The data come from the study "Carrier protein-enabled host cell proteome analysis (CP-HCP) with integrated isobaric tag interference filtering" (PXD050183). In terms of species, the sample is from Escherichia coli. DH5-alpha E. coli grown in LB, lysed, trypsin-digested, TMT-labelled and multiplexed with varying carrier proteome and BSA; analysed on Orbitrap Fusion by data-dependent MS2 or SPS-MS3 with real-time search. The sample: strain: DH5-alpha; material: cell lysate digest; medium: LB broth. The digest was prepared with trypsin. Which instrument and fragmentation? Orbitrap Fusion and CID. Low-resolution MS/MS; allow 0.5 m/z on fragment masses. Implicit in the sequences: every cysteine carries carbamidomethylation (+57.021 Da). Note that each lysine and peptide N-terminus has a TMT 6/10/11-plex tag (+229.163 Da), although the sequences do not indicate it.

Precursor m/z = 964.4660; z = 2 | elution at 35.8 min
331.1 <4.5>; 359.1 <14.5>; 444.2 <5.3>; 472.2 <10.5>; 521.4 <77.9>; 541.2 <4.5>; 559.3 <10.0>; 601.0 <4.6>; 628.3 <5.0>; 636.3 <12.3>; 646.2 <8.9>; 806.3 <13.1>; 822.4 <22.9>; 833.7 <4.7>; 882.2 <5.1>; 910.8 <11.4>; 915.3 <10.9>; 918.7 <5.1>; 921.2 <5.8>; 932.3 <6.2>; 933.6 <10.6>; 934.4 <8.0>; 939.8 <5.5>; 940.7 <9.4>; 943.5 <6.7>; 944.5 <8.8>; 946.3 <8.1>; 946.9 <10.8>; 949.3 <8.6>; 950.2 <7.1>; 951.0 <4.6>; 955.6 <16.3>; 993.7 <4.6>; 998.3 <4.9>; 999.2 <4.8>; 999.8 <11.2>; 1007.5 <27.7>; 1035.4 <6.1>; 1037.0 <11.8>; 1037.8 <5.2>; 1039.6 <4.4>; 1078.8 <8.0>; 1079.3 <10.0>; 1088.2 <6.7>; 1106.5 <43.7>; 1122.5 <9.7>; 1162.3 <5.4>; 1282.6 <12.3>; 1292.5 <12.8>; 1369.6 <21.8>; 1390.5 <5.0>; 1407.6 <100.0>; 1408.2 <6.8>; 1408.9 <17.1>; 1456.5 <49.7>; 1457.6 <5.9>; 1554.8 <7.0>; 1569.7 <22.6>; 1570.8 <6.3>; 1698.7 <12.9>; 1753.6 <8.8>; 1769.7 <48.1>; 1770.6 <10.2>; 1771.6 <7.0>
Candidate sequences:
- EISSCSNVWDFQAR | high, 99%
Modifications: only the fixed ones | Error: +4.0 ppm | Share of listed intensity explained: 63% | From protein: Serine--tRNA ligase (serS, P0A8L3) | Protein positions: 355-368 | Organism: Escherichia coli | Observed mass: 1926.917 Da | Order not shown by the fragments: Q12-A13
Identified fragments:
b10	1407.6
y4	521.4
y12	1456.5
b8	1106.5
b7	1007.5
y6	822.4
y13	1569.7
y11	1369.6
prec-H2O²⁺	955.6
b1	359.1
b5	806.3
b9	1292.5
y5	636.3
y10	1282.6
b2	472.2
b3	559.3
y9	1122.5
b4	646.2
b13	1753.6
b11	1554.8
y13 iso1	1570.8
y8	1035.4
y12 iso1	1457.6
a2	444.2
b4-H2O	628.3
b10-NH3	1390.5
a1	331.1
b3-H2O	541.2